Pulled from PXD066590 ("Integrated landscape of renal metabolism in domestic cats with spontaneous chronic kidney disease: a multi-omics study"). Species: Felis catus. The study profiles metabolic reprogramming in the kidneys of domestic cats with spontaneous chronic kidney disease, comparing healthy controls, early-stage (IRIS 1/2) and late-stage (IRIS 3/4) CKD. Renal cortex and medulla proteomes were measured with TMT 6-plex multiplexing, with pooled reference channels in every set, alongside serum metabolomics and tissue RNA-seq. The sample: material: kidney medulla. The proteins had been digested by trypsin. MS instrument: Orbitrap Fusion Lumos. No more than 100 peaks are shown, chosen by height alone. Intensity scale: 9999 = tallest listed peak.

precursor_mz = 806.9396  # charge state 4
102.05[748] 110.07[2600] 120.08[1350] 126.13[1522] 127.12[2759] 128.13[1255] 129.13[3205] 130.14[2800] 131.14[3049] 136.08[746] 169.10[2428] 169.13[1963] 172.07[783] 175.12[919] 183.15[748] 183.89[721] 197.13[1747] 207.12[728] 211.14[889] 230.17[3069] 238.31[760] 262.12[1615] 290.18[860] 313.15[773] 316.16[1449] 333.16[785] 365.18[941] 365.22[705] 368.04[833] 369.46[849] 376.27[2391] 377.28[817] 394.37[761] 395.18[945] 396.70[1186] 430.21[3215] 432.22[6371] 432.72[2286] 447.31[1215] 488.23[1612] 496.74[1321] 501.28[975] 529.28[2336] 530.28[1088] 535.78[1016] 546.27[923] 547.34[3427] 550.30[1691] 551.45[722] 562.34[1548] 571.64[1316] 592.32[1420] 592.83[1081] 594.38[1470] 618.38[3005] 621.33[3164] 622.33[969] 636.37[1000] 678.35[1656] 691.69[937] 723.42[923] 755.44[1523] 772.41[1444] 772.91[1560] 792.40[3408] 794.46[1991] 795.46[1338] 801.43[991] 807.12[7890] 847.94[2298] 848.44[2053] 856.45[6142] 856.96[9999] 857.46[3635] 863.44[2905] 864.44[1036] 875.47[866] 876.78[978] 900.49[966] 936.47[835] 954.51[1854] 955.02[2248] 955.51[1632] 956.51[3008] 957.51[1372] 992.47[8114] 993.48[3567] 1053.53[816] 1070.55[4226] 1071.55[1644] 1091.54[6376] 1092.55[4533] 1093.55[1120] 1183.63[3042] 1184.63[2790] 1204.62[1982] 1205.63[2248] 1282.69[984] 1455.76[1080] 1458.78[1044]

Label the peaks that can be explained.
  376.27 y1+
  547.34 y3+
  618.38 y4+
  755.44 y5+
  956.51 y8+
  1070.55 y9+
  535.78 y9++
  1183.63 y10+
  592.32 y10++
  1282.69 y11+
  772.41 y13++
  856.45 y15++
  954.51 y17++
  550.30 b5+
  621.33 b6+
  678.35 b7+
  792.40 b8+
  396.70 b8++
  863.44 b9+
  432.22 b9++
  992.47 b10+
  496.74 b10++
  1091.54 b11+
  546.27 b11++
  1204.62 b12+
  1053.53 y9-NH3+
  847.94 y15-NH3++
  488.23 b10-NH3++
  169.10 internal-PA
  169.13 internal-PV-CO
  172.07 internal-GN
  183.15 internal-LP-CO
  197.13 internal-PV
  211.14 internal-LP
  262.12 internal-FN
  316.16 internal-PAF
  333.16 internal-AFN
  430.21 internal-PAFN
  529.28 internal-PAFNV
  102.05 Imm-E
  110.07 Imm-H
  120.08 Imm-F
  230.17 cleaved tag
  126.13 tag reporter
  127.12 tag reporter
  128.13 tag reporter
  129.13 tag reporter
  130.14 tag reporter
  131.14 tag reporter
  377.28 y1+ iso1
  432.72 b9++ iso1
  530.28 internal-PAFNV iso1
  592.83 y10++ iso1
  622.33 b6+ iso1
  772.91 y13++ iso1
  848.44 y15-NH3++ iso1
  856.96 y15++ iso1
  857.46 y15++ iso2
  864.44 b9+ iso1
  955.02 y17++ iso1
  955.51 y17++ iso2
  957.51 y8+ iso1
  993.48 b10+ iso1
  1071.55 y9+ iso1
  1092.55 b11+ iso1
  1093.55 b11+ iso2
  1184.63 y10+ iso1
  1205.63 b12+ iso1

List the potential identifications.
HIADLAGNAEVILPVPAFNVINGGSHAGNK[TMT6plex]
ID confidence: 99%
Runners-up: none

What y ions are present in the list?
y1, y3, y4, y5, y8, y9, y10, y11, y13, y15 and y17.

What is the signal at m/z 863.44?
You are looking at b9+ at m/z 863.44, which corresponds to the first 9 residues (HIADLAGNA), charge 1+.

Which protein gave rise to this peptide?
phosphopyruvate hydratase (ENO1, A0ABI8AHC4), residues 133 to 162.

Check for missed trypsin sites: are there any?
None present.